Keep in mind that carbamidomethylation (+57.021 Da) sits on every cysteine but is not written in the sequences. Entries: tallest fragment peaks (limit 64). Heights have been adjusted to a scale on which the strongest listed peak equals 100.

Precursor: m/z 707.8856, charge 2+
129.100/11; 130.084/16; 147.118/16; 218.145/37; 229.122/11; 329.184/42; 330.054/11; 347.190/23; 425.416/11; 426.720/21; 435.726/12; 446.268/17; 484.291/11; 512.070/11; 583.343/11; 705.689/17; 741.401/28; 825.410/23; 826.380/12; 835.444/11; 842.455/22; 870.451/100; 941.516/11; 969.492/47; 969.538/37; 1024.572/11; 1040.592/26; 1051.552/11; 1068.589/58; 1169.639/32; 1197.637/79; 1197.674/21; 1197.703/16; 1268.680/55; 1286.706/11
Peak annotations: y3 = 347.190; y4 = 446.268; b5 = 583.343; b7 = 741.401; b8 = 870.451; b8 2+ = 435.726; b9 = 969.538; b10 = 1068.589; b11 = 1197.637; b12 = 1268.680; y1-NH3 = 130.084; y3-H2O = 329.184; b8-H2O 2+ = 426.720; b10-NH3 = 1051.552; a8 = 842.455; a10 = 1040.592; a11 = 1169.639; EV internal = 229.122
Proposed peptide: RIQNAGTEVVEAK
Certainty: 0.99
Chemical formula: C59H103N19O21 | Theoretical neutral mass: 1413.7576 Da | Share of listed intensity explained: 68% | Bond coverage: 7 of 12 | Residues whose order the peaks leave open: R1-A5, G6-T7

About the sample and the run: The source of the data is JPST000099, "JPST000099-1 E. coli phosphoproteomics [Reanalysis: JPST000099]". Organism of origin: Escherichia coli. Sample details: extract: phosphopeptide enrichment. The proteins were cleaved with trypsin. The spectra were recorded on TripleTOF 5600.